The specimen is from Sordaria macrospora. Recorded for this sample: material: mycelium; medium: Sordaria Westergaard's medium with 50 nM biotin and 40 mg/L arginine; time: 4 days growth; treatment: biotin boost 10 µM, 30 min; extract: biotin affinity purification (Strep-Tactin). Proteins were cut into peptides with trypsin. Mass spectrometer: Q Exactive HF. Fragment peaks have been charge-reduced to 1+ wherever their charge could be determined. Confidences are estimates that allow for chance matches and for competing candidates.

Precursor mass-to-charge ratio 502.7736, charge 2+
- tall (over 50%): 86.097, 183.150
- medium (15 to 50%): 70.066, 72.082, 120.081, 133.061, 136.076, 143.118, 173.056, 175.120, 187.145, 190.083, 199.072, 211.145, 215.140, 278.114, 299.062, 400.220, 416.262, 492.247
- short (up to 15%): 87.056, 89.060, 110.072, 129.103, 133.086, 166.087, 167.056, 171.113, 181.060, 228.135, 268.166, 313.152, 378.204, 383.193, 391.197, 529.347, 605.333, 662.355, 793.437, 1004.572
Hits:
  TLYNIPIGN (0.99)
Modifications: none | Chemical formula: C46H73N11O14 | Calculated mass: 1003.5338 Da | Precursor error: -1.2 ppm | Cleavages seen: 6 of 8 | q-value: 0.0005 | Protein match: Phosphoglycerate kinase (SMACR_03048, A0A8S8ZW14) | Position in protein: 247-255 | Specificity: one end was not made by the enzyme | Order not fixed by the main ion series: T1-L2, P6-I7
Assignments: 70.066 [P immonium] | 86.097 [L/I immonium] | 87.056 [N immonium] | 133.061 [y1] | 136.076 [Y immonium] | 143.118 [internal IG-CO] | 171.113 [internal IG] | 173.056 [y2-NH3] | 183.150 [internal IP-CO] | 187.145 [a2] | 190.083 [y2] | 211.145 [internal IP] | 215.140 [b2] | 228.135 [internal NI] | 268.166 [internal PIG] | 278.114 [internal YN] | 378.204 [b3] | 383.193 [y4-NH3] | 391.197 [internal LYN] | 400.220 [y4] | 492.247 [b4] | 605.333 [b5]